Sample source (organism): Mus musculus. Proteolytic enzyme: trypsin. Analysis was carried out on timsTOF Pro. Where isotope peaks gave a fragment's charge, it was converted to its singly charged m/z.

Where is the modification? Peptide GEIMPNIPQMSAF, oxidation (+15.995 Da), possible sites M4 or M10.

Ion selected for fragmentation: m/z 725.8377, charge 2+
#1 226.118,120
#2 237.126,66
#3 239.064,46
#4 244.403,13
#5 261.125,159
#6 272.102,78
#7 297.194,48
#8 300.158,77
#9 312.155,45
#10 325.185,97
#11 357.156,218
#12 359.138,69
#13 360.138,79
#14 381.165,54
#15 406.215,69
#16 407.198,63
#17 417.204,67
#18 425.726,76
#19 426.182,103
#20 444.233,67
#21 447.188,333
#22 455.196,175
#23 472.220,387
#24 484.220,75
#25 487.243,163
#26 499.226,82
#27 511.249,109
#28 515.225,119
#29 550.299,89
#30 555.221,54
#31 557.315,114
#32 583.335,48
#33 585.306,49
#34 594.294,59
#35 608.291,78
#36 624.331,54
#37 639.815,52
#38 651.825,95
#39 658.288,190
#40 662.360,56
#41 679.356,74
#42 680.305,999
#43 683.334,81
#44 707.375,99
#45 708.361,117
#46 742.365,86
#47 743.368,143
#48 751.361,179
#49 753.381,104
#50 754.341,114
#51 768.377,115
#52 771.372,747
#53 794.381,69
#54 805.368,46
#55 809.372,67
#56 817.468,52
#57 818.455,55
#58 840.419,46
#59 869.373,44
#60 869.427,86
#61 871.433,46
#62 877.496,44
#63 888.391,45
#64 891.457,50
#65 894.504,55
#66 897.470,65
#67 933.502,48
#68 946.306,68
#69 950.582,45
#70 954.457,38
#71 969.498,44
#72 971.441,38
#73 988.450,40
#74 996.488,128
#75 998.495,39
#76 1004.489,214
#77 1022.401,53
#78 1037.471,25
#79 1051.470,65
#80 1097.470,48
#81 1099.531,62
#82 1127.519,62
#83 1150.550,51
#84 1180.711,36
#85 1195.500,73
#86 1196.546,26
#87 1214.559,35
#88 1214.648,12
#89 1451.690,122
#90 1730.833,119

The ions b4 at 447.188, y6 at 680.305 and b7 at 771.372 fit M4 and not M10. site: M4 | peptide: GEIM[Oxidation]PNIPQMSAF.

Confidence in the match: 99%
Peak labels:
  680.305 y6
  771.372 b7
  472.220 internal-IM[Oxidation]PN
  447.188 b4
  1004.489 y9
  658.288 b6
  455.196 y4
  996.488 b9
  515.225 internal-PQMSA
  754.341 b7-NH3
  707.375 b7-CH4SO
  325.185 internal-PNI
  550.299 internal-PNIPQ
  300.158 b3
  359.138 internal-M[Oxidation]PN
  237.126 y2
  1127.519 b10
  1099.531 a10
  594.294 b6-CH4SO
  1214.559 b11
  1196.546 b11-H2O